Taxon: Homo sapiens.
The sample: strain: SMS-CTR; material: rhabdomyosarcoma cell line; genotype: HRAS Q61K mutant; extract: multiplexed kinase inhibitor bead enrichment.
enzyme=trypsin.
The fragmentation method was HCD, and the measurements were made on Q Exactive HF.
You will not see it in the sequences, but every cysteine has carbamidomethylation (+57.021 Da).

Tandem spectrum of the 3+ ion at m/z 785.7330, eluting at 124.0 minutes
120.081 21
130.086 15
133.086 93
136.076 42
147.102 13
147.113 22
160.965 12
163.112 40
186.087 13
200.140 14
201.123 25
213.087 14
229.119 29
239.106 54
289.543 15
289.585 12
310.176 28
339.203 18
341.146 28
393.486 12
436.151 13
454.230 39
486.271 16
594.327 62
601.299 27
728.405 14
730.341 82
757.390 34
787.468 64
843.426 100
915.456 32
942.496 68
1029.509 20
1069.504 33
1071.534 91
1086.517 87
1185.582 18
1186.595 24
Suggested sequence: DPAGIFELVEVVGNGTYGQVYK
Posterior probability: 0.99
Other candidates: n/a
Elemental formula: C108H163N25O34 | Explained intensity: 74% | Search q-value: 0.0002 | Order taken from the database: D1-P2, A3-G4, G15-T16, G18-V20
Fragment assignments:
120.081 21 Imm-F
130.086 15 y1-NH3
133.086 93 none
136.076 42 Imm-Y
147.102 13 none
147.113 22 y1
160.965 12 none
163.112 40 none
186.087 13 int. GQ
200.140 14 none
201.123 25 int. VE-CO
213.087 14 b2
229.119 29 int. VE
239.106 54 none
289.543 15 none
289.585 12 none
310.176 28 y2
339.203 18 int. PAGI
341.146 28 b4
393.486 12 none
436.151 13 none
454.230 39 b5
486.271 16 int. PAGIF
594.327 62 y5
601.299 27 b6
728.405 14 none
730.341 82 b7
757.390 34 y6
787.468 64 none
843.426 100 b8
915.456 32 y8
942.496 68 b9
1029.509 20 y9
1069.504 33 y10-NH3
1071.534 91 b10
1086.517 87 y10
1185.582 18 y11
1186.595 24 y11+i